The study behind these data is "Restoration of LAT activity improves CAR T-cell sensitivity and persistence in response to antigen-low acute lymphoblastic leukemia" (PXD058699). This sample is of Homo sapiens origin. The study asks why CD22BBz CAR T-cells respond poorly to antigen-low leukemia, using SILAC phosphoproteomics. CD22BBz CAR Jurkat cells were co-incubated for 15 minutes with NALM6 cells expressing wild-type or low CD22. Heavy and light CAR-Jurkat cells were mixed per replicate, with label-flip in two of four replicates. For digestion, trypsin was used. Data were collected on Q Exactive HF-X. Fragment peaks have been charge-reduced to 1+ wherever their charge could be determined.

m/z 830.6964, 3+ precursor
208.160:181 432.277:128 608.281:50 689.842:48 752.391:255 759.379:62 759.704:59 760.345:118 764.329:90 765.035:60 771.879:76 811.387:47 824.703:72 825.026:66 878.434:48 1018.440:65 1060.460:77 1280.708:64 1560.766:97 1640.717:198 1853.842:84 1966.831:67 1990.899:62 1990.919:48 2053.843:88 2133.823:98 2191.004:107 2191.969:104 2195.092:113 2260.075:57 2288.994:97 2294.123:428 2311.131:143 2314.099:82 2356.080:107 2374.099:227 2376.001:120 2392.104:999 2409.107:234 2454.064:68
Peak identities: 208.160 (y2), 752.391 (y7), 689.842 (y12^2+), 811.387 (y15^2+), 1280.708 (y12-H3PO4), 1853.842 (y17-H3PO4), 1990.899 (y18-H3PO4), 2191.969 (y21-H3PO4), 608.281 (b7-H3PO4), 1640.717 (b16-H3PO4), 824.703 (prec-H2O^3+), 825.026 (prec-NH3^3+)
Proposed sequence: LSGGSHS(+79.97)YGGESPR(+6.02)LS(+79.97)PC(+57.02)SSIGK(+4.03), 0.30; alternatively LSGGSHS(+79.97)YGGES(+79.97)PR(+6.02)LSPC(+57.02)SSIGK(+4.03), 0.15; alternatively LS(+79.97)GGSHSYGGESPR(+6.02)LS(+79.97)PC(+57.02)SSIGK(+4.03), 0.15; alternatively LSGGS(+79.97)HSYGGESPR(+6.02)LS(+79.97)PC(+57.02)SSIGK(+4.03), 0.10; alternatively anything else, 0.30
Same sequence; the site is what is uncertain.